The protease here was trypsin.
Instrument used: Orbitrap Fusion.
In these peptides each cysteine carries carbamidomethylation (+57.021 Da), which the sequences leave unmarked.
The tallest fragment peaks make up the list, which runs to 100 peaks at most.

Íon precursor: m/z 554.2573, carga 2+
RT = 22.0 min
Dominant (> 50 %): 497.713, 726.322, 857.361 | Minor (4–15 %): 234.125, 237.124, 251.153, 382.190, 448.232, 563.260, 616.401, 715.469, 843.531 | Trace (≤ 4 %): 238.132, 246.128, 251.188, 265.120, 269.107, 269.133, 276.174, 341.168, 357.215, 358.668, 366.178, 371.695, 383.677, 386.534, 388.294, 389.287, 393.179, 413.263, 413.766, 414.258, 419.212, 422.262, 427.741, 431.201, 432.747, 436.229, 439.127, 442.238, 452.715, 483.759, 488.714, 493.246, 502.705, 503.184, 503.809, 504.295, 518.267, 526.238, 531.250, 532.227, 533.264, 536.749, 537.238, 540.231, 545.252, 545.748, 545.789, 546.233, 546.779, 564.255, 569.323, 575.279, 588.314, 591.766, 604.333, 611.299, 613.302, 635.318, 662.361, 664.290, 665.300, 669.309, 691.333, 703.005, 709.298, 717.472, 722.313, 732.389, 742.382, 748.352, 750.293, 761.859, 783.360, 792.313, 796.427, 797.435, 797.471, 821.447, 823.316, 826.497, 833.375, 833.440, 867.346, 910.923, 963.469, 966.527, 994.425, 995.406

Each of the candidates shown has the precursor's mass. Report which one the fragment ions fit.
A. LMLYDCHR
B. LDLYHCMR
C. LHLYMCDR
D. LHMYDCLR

The answer is D. Number of matched b and y ions: 3 for A, 2 for B, 4 for C and 9 for D.

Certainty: 99%
Peak labels: [(448.232, "y3"), (563.260, "y4"), (726.322, "y5"), (857.361, "y6"), (994.425, "y7"), (497.713, "y7++"), (251.153, "b2"), (382.190, "b3"), (545.252, "b4"), (431.201, "y3-NH3"), (546.233, "y4-NH3"), (709.298, "y5-NH3"), (488.714, "y7-H2O++"), (545.748, "parent-NH3++"), (269.107, "int. HM"), (439.127, "int. YDC")]